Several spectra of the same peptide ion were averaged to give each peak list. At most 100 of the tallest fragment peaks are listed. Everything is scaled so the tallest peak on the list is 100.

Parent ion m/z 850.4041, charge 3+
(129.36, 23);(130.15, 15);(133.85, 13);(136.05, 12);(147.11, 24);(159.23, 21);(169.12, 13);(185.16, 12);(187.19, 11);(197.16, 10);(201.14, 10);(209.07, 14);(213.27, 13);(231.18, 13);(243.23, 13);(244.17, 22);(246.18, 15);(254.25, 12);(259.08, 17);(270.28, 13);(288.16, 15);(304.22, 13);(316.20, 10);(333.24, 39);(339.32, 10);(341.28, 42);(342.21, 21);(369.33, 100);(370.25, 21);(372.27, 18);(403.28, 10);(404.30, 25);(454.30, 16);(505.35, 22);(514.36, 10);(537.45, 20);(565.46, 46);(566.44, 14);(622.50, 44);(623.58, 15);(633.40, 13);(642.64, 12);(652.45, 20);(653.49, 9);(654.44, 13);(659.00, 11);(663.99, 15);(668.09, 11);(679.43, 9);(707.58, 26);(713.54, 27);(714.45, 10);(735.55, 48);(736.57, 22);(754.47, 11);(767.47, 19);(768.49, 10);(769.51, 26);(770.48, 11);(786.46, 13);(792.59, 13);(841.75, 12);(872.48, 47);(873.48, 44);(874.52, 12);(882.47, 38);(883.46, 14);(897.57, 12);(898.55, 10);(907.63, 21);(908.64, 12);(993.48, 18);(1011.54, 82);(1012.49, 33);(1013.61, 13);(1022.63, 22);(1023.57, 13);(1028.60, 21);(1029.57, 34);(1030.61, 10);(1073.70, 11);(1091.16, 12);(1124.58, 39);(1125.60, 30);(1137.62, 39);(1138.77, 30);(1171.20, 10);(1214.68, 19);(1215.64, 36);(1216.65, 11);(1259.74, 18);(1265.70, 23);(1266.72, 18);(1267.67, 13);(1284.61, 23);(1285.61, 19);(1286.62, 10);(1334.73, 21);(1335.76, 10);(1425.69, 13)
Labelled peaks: 147.11 [y1], 159.23 [imm W], 185.16 [b3^2+], 270.28 [b2], 316.20 [y2-NH3], 333.24 [y2], 341.28 [a3], 369.33 [b3], 370.25 [b3 iso1], 404.30 [y3], 454.30 [b9^2+], 505.35 [y4], 537.45 [a5], 565.46 [b5], 566.44 [b5 iso1], 622.50 [b6], 623.58 [b6 iso1], 633.40 [b12^2+], 652.45 [y5], 653.49 [y5 iso1], 713.54 [b13^2+], 735.55 [b7], 736.57 [b7 iso1], 767.47 [y6], 768.49 [y6 iso1], 792.59 [b8], 882.47 [y7], 883.46 [y7 iso1], 907.63 [b9], 908.64 [b9 iso1], 1011.54 [y8], 1012.49 [y8 iso1], 1022.63 [b10], 1023.57 [b10 iso1], 1073.70 [b19^2+], 1091.16 [y19^2+], 1124.58 [y9], 1125.60 [y9 iso1], 1137.62 [b11], 1138.77 [b11 iso1], 1265.70 [b12], 1266.72 [b12 iso1], 1284.61 [y10], 1285.61 [y10 iso1], 1425.69 [b13]
Best candidate: RLVPVGLGDDDQC[Carbamidomethyl]IEDDFTAWK [0.99]
Mods: carbamidomethylation on C13 | Order not shown by the fragments: R1-L2, P4-V5

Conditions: Biological source: Zea mays. Dissociation method: HCD. Fragments were measured at unit resolution, so match them within 0.5 m/z.